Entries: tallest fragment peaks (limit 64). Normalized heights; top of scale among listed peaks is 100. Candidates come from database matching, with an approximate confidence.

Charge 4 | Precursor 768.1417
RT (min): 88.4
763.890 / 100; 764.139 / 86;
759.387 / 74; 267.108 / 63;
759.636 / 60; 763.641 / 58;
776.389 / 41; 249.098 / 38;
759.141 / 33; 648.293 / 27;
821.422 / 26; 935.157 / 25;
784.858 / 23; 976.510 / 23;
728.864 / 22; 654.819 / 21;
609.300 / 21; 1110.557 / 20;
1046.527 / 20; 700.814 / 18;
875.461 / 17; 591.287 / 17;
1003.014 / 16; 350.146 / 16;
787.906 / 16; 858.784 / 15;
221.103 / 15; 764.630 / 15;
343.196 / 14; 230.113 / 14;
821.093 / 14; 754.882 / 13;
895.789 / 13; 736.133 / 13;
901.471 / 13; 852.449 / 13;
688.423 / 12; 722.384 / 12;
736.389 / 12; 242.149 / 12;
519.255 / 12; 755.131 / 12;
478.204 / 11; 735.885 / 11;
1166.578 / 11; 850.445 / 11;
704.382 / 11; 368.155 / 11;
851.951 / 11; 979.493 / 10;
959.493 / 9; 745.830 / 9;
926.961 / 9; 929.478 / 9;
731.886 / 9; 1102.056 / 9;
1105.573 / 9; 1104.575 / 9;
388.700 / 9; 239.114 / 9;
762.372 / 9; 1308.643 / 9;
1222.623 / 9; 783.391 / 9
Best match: EHTQLLQQSSSQKDEILQTVKEEQSR (confidence 0.99)
Modifications: none | Calculated monoisotopic mass: 3068.5374 Da | Error: +0.1 ppm | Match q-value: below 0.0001 | From protein: E3 ubiquitin-protein ligase LRSAM1 (LRSAM1, Q6UWE0) | Taxon: Homo sapiens | Observed mass: 3068.538 Da
Peak assignments:
- 763.89: prec-17^4
- 764.14: prec-17^4+i
- 267.11: b2
- 763.64: prec-18^4
- 776.39: y6
- 249.10: b2-18
- 648.29: y5
- 821.42: y21^3+i
- 935.16: y24^3
- 976.51: y8
- 609.30: b5
- 1110.56: y19^2
- 1046.53: y18^2
- 875.46: y7
- 591.29: b5-18
- 1003.01: y17^2
- 350.15: b3-18
- 787.91: y13^2
- 858.78: y22^3
- 343.20: TQL internal
- 230.11: TQ internal
- 821.09: y21^3
- 736.13: y25^4+i
- 901.47: y23^3
- 852.45: y14^2+i
- 722.38: b6
- 736.39: y25^4+2i
- 242.15: QL internal
- 519.26: y4
- 478.20: b4-18
- 735.89: y25^4
- 850.45: b7
- 704.38: b6-18
- 368.16: b3
- 851.95: y14^2
- 959.49: y16^2
- 926.96: b16^2
- 1102.06: y19-17^2
- 1105.57: y9+i
- 1104.58: y9
- 388.70: y6^2
- 239.11: a2
- 1222.62: y21-17^2
- 783.39: y20^3

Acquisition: The study's record names Homo sapiens and Mus musculus. Enzymatic digestion was performed using trypsin. Instrument used: Q Exactive.